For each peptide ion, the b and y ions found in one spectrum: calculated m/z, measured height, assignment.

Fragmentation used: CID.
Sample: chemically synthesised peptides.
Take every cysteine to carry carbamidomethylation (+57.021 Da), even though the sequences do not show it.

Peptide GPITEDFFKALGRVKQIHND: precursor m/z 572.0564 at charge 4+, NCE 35
155.081;1 "b2", 193.077;1 "y3^2+", 248.088;1 "y2", 252.133;1 "y6^3+", 268.166;2 "b3", 285.156;1 "y7^3+"
337.189;1 "y8^3+", 356.197;1 "y9^3+", 369.213;1 "b4", 377.696;1 "y6^2+", 385.147;1 "y3", 417.570;1 "y11^3+"
427.230;1 "y7^2+", 460.269;1 "y12^3+", 498.231;1 "y4", 498.256;1 "b5", 505.281;1 "y8^2+", 509.291;1 "y13^3+"
511.280;1 "b14^3+", 533.791;6 "y9^2+", 553.779;4 "b10^2+", 553.979;4 "b15^3+", 558.314;15 "y14^3+", 590.333;1 "y10^2+"
596.657;4 "y15^3+", 596.665;4 "b16^3+", 610.322;1 "b11^2+", 613.283;1 "b6", 625.852;1 "y11^2+", 626.289;2 "y5"
634.360;5 "b17^3+", 673.353;100 "y17^3+", 689.899;1 "y12^2+", 711.048;66 "y18^3+", 718.060;1 "b19^3+", 743.399;1 "y19^3+"
760.351;1 "b7", 763.434;1 "y13^2+", 766.417;1 "b14^2+", 830.464;1 "b15^2+", 836.968;1 "y14^2+", 853.453;1 "y7"
894.481;1 "y15^2+", 894.494;1 "b16^2+", 907.420;1 "b8", 959.003;1 "y16^2+", 1106.552;1 "b10", 1219.636;1 "b11"
1276.657;1 "b12"

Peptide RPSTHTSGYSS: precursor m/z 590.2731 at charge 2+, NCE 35
193.082;3 "y2", 254.161;7 "b2", 290.154;1 "b5^2+", 340.677;4 "b6^2+", 341.193;4 "b3", 356.145;2 "y3"
369.656;1 "y7^2+", 384.193;4 "b7^2+", 412.704;33 "b8^2+", 413.167;33 "y4", 420.180;1 "y8^2+", 442.241;4 "b4"
463.696;1 "y9^2+", 494.236;100 "b9^2+", 500.199;6 "y5", 512.223;1 "y10^2+", 537.752;100 "b10^2+", 579.300;21 "b5"
601.246;4 "y6", 680.347;19 "b6", 738.305;4 "y7", 767.379;15 "b7", 824.401;15 "b8", 839.353;2 "y8"
926.385;6 "y9", 987.464;14 "b9", 1023.438;3 "y10", 1074.496;1 "b10"

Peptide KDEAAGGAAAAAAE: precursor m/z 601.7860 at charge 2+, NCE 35
219.098;19 "y2", 244.129;1 "b2", 290.135;9 "y3", 315.148;1 "b7^2+", 361.172;9 "y4", 373.172;2 "b3"
386.185;1 "b9^2+", 421.704;3 "b10^2+", 432.209;9 "y5", 444.209;9 "b4", 457.222;22 "b11^2+", 492.741;83 "b12^2+"
503.246;10 "y6", 515.246;23 "b5", 528.259;100 "b13^2+", 572.267;5 "b6", 574.283;2 "y7", 629.289;5 "b7"
631.305;3 "y8", 688.326;15 "y9", 700.326;19 "b8", 759.363;8 "y10", 771.363;20 "b9", 830.400;2 "y11"
842.400;25 "b10", 913.437;39 "b11", 959.443;1 "y12", 984.474;65 "b12", 1055.512;21 "b13", 1074.470;1 "y13"

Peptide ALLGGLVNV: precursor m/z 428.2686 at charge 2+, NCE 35
185.128;20 "b2", 232.129;62 "y2", 298.213;26 "b3", 331.198;68 "y3", 355.234;39 "b4", 412.255;24 "b5"
444.282;15 "y4", 501.303;12 "y5", 525.340;86 "b6", 558.325;40 "y6", 624.408;100 "b7", 671.409;30 "y7"
738.451;85 "b8", 784.493;1 "y8"

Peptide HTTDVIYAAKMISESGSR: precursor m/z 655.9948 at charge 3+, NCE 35
228.098;1 "b4^2+", 239.114;4 "b2", 262.151;1 "y2", 268.127;1 "y5^2+", 319.172;2 "y3", 334.174;1 "b6^2+"
340.162;1 "b3", 368.185;1 "y7^2+", 406.204;11 "y4", 415.706;3 "b7^2+", 433.705;2 "y8^2+", 451.224;2 "b8^2+"
455.188;3 "b4", 497.753;8 "y9^2+", 533.271;3 "y10^2+", 535.247;8 "y5", 554.257;3 "b5", 616.311;8 "b11^2+"
622.279;28 "y6", 650.322;100 "y12^2+", 667.341;6 "b6", 706.864;2 "y13^2+", 716.369;1 "b13^2+", 735.363;23 "y7"
756.398;9 "y14^2+", 780.890;4 "b14^2+", 824.406;2 "b15^2+", 830.404;4 "b7", 852.917;1 "b16^2+", 864.435;34 "y16^2+"
866.404;33 "y8", 896.433;2 "b17^2+", 901.441;5 "b8", 914.959;32 "y17^2+", 972.479;12 "b9", 994.499;6 "y9"
1065.536;3 "y10", 1100.573;2 "b10", 1136.573;1 "y11", 1299.636;1 "y12"

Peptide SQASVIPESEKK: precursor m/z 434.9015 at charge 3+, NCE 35
138.108;1 "y2^2+", 147.113;2 "y1", 202.629;1 "y3^2+", 216.098;77 "b2", 246.145;2 "y4^2+", 275.208;16 "y2"
287.135;15 "b3", 310.666;1 "y5^2+", 359.193;100 "y6^2+", 374.167;2 "b4", 404.250;1 "y3", 415.735;9 "y7^2+"
465.269;10 "y8^2+", 473.235;13 "b5", 491.282;6 "y4", 508.785;52 "y9^2+", 578.796;1 "b11^2+", 586.320;11 "b6"
608.333;4 "y11^2+", 620.325;4 "y5", 683.372;1 "b7", 717.378;58 "y6", 812.415;1 "b8", 830.462;3 "y7"
899.447;1 "b9", 929.530;1 "y8", 1016.562;1 "y9", 1028.490;1 "b10"

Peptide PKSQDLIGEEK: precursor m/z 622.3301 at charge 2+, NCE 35
226.155;26 "b2", 276.155;18 "y2", 313.187;4 "b3", 335.182;1 "b6^2+", 391.724;1 "b7^2+", 402.211;2 "y7^2+"
405.198;1 "y3", 420.235;1 "b8^2+", 441.246;2 "b4", 462.219;30 "y4", 484.756;2 "b9^2+", 556.273;27 "b5"
573.804;30 "y10^2+", 575.304;17 "y5", 669.357;7 "b6", 688.388;36 "y6", 782.441;34 "b7", 803.415;16 "y7"
839.462;3 "b8", 931.473;10 "y8", 968.505;33 "b9", 1018.505;100 "y9", 1097.547;16 "b10", 1146.600;3 "y10"

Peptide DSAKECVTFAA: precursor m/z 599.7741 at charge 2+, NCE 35
203.066;1 "b2", 266.124;1 "b5^2+", 274.103;1 "b3", 308.160;5 "y3", 346.139;1 "b6^2+", 402.198;5 "b4"
409.208;11 "y4", 446.197;1 "b8^2+", 463.226;1 "y8^2+", 498.745;2 "y9^2+", 508.277;3 "y5", 519.732;18 "b9^2+"
531.241;3 "b5", 542.261;1 "y10^2+", 555.250;100 "b10^2+", 668.307;2 "y6", 691.272;4 "b6", 790.340;24 "b7"
797.350;2 "y7", 891.388;15 "b8", 925.445;2 "y8", 996.482;2 "y9", 1038.456;18 "b9", 1109.493;1 "b10"

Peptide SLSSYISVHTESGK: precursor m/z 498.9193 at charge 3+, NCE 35
147.113;1 "y1", 201.123;7 "b2", 288.155;1 "b3", 291.166;1 "y3", 329.661;1 "y6^2+", 375.187;1 "b4"
379.196;1 "y7^2+", 420.209;1 "y4", 422.712;1 "y8^2+", 479.254;3 "y9^2+", 521.257;1 "y5", 538.251;1 "b5"
538.275;1 "b10^2+", 560.785;3 "y10^2+", 604.301;6 "y11^2+", 647.817;100 "y12^2+", 651.335;1 "b6", 658.315;1 "y6"
738.367;1 "b7", 757.384;1 "y7", 837.435;1 "b8", 844.416;1 "y8", 957.500;1 "y9"